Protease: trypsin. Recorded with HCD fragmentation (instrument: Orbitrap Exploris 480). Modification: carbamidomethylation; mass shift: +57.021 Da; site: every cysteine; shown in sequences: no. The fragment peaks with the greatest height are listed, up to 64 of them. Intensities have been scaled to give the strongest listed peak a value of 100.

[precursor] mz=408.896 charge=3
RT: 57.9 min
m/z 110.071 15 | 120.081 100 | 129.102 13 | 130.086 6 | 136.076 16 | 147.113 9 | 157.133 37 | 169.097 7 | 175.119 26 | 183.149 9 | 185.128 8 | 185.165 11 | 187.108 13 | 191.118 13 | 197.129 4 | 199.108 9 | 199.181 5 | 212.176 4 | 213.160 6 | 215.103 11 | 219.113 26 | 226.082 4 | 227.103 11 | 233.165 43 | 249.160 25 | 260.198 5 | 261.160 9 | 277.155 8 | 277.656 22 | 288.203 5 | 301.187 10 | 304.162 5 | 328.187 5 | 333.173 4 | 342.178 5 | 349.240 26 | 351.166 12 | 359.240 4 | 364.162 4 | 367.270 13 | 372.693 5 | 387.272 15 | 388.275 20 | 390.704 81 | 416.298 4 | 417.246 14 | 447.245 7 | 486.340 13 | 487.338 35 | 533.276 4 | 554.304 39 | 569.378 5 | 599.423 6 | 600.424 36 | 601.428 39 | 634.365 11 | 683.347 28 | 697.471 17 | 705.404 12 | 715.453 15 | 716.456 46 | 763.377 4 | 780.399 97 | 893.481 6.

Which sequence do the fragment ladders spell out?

The neutral mass calculated from the precursor m/z 408.896 and charge 3+ is 1223.666 Da.

The y ions, taken from the C-terminus, build up from water plus a proton (19.018):
y1 175.119: +156.101 = R
y2 304.162: +129.043 = E
y3 417.246: +113.084 = L/I
y4 554.304: +137.058 = H
y5 683.347: +129.043 = E
y6 780.399: +97.052 = P
y7 893.481: +113.082 = L/I
From the last y ion to the whole peptide (MH+): 331.19 = residues left unassigned

From these steps alone: [331.19 Da]LPEHLER. Each L may be isoleucine.

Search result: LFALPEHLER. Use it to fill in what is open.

331.19 = LFA (calculated 331.190)
Total: 1223.666 Da calculated, 1223.666 Da from the precursor.

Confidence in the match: 99%
Peak labels:
110.071 Imm-H
120.081 Imm-F
157.133 internal-AL-CO
175.119 y1
185.128 internal-AL
191.118 internal-FA-CO
199.108 internal-PE-CO
219.113 internal-FA
227.103 internal-PE
233.165 a2
261.160 b2
277.656 y4++
304.162 y2
333.173 y5-H2O++
342.178 y5++
364.162 internal-PEH
390.704 y6++
417.246 y3
447.245 y7++
554.304 y4
683.347 y5
763.377 y6-NH3
780.399 y6
893.481 y7